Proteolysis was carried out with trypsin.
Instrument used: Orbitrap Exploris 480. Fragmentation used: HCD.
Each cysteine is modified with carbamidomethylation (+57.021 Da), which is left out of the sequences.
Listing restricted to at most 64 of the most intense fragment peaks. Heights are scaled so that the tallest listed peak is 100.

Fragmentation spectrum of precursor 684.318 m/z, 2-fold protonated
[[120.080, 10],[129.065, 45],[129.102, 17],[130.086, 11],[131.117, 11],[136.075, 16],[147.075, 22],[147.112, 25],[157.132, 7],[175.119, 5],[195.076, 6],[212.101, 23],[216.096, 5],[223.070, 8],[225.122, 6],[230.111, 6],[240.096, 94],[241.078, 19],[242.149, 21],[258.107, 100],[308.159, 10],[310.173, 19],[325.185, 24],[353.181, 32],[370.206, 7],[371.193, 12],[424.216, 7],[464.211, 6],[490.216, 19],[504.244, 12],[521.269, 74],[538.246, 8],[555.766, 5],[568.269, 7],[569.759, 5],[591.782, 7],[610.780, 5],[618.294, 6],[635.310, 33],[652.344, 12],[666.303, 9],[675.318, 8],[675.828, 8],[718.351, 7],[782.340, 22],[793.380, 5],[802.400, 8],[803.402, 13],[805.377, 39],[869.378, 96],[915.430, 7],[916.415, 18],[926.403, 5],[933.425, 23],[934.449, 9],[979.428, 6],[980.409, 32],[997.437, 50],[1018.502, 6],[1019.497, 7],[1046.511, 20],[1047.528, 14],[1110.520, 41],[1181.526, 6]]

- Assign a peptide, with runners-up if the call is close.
  EQIQSM[+15.9949]NPNYK 99%

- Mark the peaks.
  129.102 = y1-H2O, 130.086 = y1-NH3, 136.075 = imm(Y), 147.112 = y1, 212.101 = int NP, 216.096 = int QS, 230.111 = a2, 240.096 = b2-H2O, 241.078 = b2-NH3, 242.149 = int QI, 258.107 = b2, 310.173 = y2, 353.181 = b3-H2O, 370.206 = int QIQ, 371.193 = b3, 424.216 = y3, 490.216 = y8-H2O++, 504.244 = y4-NH3, 521.269 = y4, 555.766 = y9++, 568.269 = b5-H2O, 610.780 = y10-H2O++, 635.310 = y5, 718.351 = y6-CH4SO, 782.340 = y6, 805.377 = y7-CH4SO, 869.378 = y7, 926.403 = b8-H2O, 979.428 = y8-H2O, 980.409 = y8-NH3, 997.437 = y8, 1110.520 = y9

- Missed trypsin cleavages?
  No missed cleavages.

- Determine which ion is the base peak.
  The ion b2 accounts for m/z 258.107: the first 2 residues (EQ), charge 1+.

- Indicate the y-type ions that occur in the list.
  y1, y2, y3, y4, y5, y6, y7, y8 and y9.